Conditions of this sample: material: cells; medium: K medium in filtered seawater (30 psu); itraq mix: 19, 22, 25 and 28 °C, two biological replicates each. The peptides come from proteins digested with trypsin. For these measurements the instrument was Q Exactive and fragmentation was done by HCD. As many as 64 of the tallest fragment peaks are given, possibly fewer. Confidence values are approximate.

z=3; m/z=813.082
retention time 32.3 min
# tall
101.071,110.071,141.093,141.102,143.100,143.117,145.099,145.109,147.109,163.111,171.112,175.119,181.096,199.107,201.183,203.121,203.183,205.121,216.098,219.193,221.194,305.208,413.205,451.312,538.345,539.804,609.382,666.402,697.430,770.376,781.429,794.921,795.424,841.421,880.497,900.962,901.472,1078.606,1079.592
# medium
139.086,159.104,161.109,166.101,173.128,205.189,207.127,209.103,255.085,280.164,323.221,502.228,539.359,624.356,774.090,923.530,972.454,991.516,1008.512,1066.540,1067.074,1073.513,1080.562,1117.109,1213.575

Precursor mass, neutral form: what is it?
Mass (neutral) 2436.224 Da, computed as (m/z − 1.00728) × 3.

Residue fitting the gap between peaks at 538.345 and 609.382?
Difference 71.037, in line with alanine (A) (residue mass 71.037).

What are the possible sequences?
#1 GLM[Oxidation]TTIHAMTASQPTVDGASK[iTRAQ8plex] - 0.95

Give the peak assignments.
- 451.312: y1
- 538.345: y2
- 609.382: y3
- 666.402: y4
- 781.429: y5
- 880.497: y6
- 1078.606: y8
- 539.804: y8++
- 171.112: b2
- 770.376: b7
- 841.421: b8
- 972.454: b9
- 1073.513: b10
- 502.228: b5-H2O
- 1213.575: b12-H2O
- 143.117: a2
- 216.098: GAS internal
- 101.071: Q immonium
- 110.071: H immonium
- 305.208: cleaved tag

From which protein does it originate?
Glyceraldehyde-3-phosphate dehydrogenase (GAPDH, T2B2L6), residues 153 to 173 (not unique: other genes encoding it, 8).

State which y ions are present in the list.
y1, y2, y3, y4, y5, y6 and y8.

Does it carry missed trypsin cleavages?
Zero.

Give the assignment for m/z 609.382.
What appears at m/z 609.382 is y3, namely the last 3 residues (ASK), charge 1+.